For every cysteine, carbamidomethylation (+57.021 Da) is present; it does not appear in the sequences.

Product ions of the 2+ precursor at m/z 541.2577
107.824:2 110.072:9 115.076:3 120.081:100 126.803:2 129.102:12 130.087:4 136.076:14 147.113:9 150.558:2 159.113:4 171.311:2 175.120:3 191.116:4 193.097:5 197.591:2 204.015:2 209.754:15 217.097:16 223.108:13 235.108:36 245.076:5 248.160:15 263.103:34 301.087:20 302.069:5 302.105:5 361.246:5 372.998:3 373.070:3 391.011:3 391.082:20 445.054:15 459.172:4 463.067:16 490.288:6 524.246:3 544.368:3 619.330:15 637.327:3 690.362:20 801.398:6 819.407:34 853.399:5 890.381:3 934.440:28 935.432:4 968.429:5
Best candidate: FDEAEEITK
Confidence in the match: confident
Lower-ranked matches: none
Mods: none
Formula: C47H72N10O19
Calculated mass: 1080.4975 Da
Precursor error: +3.1 ppm
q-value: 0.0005
Observed mass: 1080.501 Da
Order not shown by the fragments: none
Interpreted peaks:
107.824 2 ?
110.072 9 ?
115.076 3 ?
120.081 100 F immonium
126.803 2 ?
129.102 12 y1-18
130.087 4 y1-17
136.076 14 ?
147.113 9 y1
150.558 2 ?
159.113 4 ?
171.311 2 ?
175.120 3 ?
191.116 4 ?
193.097 5 ?
197.591 2 ?
204.015 2 ?
209.754 15 ?
217.097 16 ?
223.108 13 ?
235.108 36 a2
245.076 5 internal DE
248.160 15 y2
263.103 34 b2
301.087 20 ?
302.069 5 ?
302.105 5 ?
361.246 5 y3
372.998 3 ?
373.070 3 ?
391.011 3 ?
391.082 20 ?
445.054 15 ?
459.172 4 internal EAEE
463.067 16 ?
490.288 6 y4
524.246 3 ?
544.368 3 ?
619.330 15 y5
637.327 3 ?
690.362 20 y6
801.398 6 y7-18
819.407 34 y7
853.399 5 ?
890.381 3 ?
934.440 28 y8
935.432 4 ?
968.429 5 ?

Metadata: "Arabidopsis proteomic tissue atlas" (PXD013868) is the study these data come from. The sample derives from Arabidopsis thaliana. Sample details: strain: Columbia-0; genotype: wild type. The proteins were cleaved with trypsin. The peptide ions were fragmented by HCD; the mass spectrometer was Q Exactive HF.